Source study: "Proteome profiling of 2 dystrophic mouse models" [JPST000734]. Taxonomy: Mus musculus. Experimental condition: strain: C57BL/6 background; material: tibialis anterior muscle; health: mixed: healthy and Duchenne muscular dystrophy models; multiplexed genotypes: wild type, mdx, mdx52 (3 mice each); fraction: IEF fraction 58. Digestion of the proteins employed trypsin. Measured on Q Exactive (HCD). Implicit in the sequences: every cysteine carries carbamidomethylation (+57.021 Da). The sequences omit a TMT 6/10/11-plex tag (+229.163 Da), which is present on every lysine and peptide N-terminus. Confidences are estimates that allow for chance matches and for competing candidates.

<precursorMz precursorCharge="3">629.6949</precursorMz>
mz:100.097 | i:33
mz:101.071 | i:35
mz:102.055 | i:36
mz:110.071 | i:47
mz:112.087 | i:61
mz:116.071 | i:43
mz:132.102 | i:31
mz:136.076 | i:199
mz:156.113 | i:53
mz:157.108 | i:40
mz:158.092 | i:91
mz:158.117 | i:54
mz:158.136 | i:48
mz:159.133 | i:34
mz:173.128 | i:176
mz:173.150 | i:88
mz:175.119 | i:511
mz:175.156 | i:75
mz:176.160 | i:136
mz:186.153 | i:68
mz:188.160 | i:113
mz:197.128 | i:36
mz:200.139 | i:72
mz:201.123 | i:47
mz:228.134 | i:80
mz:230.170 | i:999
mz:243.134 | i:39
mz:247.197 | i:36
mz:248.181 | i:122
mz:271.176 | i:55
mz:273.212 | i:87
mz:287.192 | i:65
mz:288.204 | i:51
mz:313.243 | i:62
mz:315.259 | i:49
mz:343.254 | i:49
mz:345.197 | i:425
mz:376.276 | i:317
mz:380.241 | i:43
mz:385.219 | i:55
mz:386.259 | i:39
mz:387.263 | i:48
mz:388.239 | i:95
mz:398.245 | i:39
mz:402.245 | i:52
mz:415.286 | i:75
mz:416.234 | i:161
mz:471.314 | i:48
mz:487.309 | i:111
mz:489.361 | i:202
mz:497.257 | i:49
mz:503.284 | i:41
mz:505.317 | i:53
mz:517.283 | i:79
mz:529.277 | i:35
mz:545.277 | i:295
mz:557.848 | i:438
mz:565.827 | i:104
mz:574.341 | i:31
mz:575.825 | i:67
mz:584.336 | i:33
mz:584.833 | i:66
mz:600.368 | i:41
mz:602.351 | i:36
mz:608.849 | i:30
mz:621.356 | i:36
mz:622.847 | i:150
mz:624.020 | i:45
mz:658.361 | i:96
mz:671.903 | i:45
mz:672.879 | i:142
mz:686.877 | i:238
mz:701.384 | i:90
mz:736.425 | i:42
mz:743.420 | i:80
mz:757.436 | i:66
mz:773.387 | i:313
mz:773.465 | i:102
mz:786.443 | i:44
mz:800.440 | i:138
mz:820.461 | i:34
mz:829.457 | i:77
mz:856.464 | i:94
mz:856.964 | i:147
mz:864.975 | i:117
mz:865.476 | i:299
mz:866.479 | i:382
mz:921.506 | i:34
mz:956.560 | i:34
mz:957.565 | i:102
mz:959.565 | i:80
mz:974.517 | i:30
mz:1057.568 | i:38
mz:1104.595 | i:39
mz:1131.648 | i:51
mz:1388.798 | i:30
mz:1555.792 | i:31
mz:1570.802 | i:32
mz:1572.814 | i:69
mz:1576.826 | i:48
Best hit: GEEIDKNQINIR, 0.99
Calculated mass: 1886.0627 Da; Precursor error: +0.1 ppm; Intensity explained: 43%; Protein match: Myosin-binding protein C, slow-type (Mybpc1, A0A571BEN1); Precursor neutral mass: 1886.063 Da; Peptide ends: one end was not made by the enzyme; Residues whose order the peaks leave open: none
Peak assignments: 230.170 = intact tag; 175.119 = y1; 557.848 = y7(2+); 773.387 = b5; 545.277 = b3; 686.877 = b8(2+); 416.234 = b2; 622.847 = b7(2+); 800.440 = b10(2+); 565.827 = b6(2+); 658.361 = b4; 388.239 = a2; 158.092 = y1-NH3; 743.420 = b9(2+); 517.283 = a3; 757.436 = y6; 287.192 = b1; 112.087 = immonium R-NH3; 271.176 = y2-NH3; 385.219 = y3-NH3; 402.245 = y3; 288.204 = y2; 624.020 = p-NH3(3+); 671.903 = y9(2+); 736.425 = y10(2+); 600.368 = int. KNQ; 157.108 = y1-H2O; 102.055 = immonium E; 101.071 = immonium Q